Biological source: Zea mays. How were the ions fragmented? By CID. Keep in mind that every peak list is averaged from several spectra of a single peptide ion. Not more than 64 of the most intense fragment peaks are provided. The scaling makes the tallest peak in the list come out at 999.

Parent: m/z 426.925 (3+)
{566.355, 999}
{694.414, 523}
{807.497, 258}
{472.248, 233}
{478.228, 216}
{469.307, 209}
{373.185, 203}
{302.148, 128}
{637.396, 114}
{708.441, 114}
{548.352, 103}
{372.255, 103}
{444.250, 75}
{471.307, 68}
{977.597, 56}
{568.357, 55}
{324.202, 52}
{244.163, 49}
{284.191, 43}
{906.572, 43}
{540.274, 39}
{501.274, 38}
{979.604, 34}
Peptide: MAVAVIGAPPKPK (firm, 99%)
Modifications: none
Chemical formula: C59H103N15O14S
Monoisotopic mass: 1277.7530 Da
Bonds covered: 9 of 12
Interpreted peaks:
mz,ion
244.163,y2
284.191,int AVI
302.148,b3
372.255,y3
373.185,b4
444.250,a5
469.307,y4
472.248,b5
566.355,y5
637.396,y6
694.414,y7
807.497,y8
906.572,y9
977.597,y10